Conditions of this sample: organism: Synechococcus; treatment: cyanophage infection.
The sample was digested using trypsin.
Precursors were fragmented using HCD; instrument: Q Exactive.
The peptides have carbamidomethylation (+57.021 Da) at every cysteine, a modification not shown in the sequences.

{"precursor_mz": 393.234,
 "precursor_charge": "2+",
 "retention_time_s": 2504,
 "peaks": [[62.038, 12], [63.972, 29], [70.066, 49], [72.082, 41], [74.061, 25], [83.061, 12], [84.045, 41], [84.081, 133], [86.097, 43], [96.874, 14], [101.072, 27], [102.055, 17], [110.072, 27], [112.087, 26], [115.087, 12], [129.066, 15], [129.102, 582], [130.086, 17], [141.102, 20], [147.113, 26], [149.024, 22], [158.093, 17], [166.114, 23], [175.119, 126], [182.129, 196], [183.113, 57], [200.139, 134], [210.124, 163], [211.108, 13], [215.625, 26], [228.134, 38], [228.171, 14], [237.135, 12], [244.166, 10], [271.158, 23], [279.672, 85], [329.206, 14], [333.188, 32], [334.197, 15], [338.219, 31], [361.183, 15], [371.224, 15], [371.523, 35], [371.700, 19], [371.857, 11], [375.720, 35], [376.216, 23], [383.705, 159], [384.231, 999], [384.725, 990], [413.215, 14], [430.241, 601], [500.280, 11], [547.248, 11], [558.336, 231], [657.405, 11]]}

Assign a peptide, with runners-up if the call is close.
QVKPSAR (95%)

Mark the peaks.
70.07,Imm-P
72.08,Imm-V
84.05,Imm-Q-NH3
84.08,Imm-K-NH3
101.07,a1
112.09,Imm-R-NH3
158.09,y1-NH3
175.12,y1
200.14,a2
210.12,b2-H2O
211.11,b2-NH3
215.63,y4++
228.13,b2
228.17,int. VK
271.16,y5-NH3++
279.67,y5++
329.21,y6++
333.19,y3
338.22,b3-H2O
384.23,prec-H2O++
384.73,prec-NH3++
413.22,y4-NH3
430.24,y4
558.34,y5
657.41,y6

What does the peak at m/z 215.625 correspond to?
The ion y4++ gives the peak at m/z 215.625; it corresponds to the last 4 residues (PSAR), charge 2+.

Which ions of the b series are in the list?
b2.

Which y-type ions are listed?
y1, y3, y4, y5 and y6.

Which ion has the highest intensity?
The ion prec-H2O++ accounts for m/z 384.231: the whole peptide after loss of water.